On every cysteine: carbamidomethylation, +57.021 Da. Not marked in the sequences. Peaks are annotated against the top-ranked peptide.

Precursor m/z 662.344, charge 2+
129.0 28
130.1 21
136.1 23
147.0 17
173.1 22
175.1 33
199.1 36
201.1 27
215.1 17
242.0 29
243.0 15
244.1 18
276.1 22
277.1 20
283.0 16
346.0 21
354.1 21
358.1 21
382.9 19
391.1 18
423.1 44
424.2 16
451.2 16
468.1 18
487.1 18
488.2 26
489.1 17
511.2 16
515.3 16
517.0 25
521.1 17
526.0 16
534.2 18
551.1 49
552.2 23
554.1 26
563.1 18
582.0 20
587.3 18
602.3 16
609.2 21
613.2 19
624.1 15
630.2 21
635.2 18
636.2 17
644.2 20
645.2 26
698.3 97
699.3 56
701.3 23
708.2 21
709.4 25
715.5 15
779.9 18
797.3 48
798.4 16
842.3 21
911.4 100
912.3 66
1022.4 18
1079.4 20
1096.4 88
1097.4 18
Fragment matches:
y1 +R	175.1
y2 +T	276.1
y3 +F	423.1
y4 +Q	551.1
y5 +F	698.3
y6 +V	797.3
y7 +N	911.4
y9 +GQ	1096.4
y4-NH3	534.2
y8-NH3	1022.4
y9-NH3	1079.4
b7-NH3	609.2
y3+i	424.2
y4+i	552.2
y5+i	699.3
y6+i	798.4
y7+i	912.3
y9+i	1097.4
Best match: GGIGQNVFQFTR - 0.99
PTMs: none
Theoretical neutral mass: 1322.6731 Da
Share of listed intensity explained: 45%
Cleavages seen: 8 of 11
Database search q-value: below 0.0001
Protein: DNA topoisomerase (ATP-hydrolyzing) (Tery_1901, Q114B8)
Residues: 801-812
Order taken from the database: G1-I3, G4-Q5

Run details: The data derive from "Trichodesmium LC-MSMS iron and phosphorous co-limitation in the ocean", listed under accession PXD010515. The material is from Trichodesmium erythraeum IMS101. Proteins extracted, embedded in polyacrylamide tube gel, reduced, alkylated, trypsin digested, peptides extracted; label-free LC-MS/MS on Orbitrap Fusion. The sample: strain: IMS101. The proteins were cleaved with trypsin. Which instrument? Orbitrap Fusion. Fragment tolerance: 0.5 m/z.